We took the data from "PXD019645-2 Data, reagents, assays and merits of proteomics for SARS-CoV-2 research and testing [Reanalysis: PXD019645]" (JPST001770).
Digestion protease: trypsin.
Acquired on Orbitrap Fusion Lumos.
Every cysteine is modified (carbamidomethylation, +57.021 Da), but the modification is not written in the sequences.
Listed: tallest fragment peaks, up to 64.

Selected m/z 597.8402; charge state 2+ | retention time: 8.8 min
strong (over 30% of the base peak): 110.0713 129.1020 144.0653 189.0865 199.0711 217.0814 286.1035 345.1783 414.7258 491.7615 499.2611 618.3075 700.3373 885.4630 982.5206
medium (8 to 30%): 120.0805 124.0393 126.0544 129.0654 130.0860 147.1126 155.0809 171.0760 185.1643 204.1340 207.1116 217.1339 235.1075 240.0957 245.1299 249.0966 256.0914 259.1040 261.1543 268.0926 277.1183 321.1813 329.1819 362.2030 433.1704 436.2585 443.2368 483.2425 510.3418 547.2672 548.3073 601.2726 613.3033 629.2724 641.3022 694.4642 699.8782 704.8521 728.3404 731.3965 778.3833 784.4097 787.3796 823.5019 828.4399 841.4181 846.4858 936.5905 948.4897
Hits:
1. VLPGPIAPESSK: confident
PTMs: none | Elemental formula: C54H91N13O17 | Theoretical neutral mass: 1193.6656 Da | Precursor error: +0.2 ppm | Matched intensity: 32% | Bonds covered: 9 of 11 | Measured neutral mass: 1193.666 Da | Residues whose order the peaks leave open: P8-E9
Peaks accounted for: 129.1020 [y1-H2O], 130.0860 [y1-NH3], 147.1126 [y1], 185.1643 [a2], 321.1813 [y3], 414.7258 [y8^2+], 443.2368 [y9^2+], 483.2425 [y10-NH3^2+], 491.7615 [y10^2+], 547.2672 [y5], 548.3073 [y11^2+], 601.2726 [y6-NH3], 618.3075 [y6], 731.3965 [y7], 828.4399 [y8], 885.4630 [y9], 982.5206 [y10]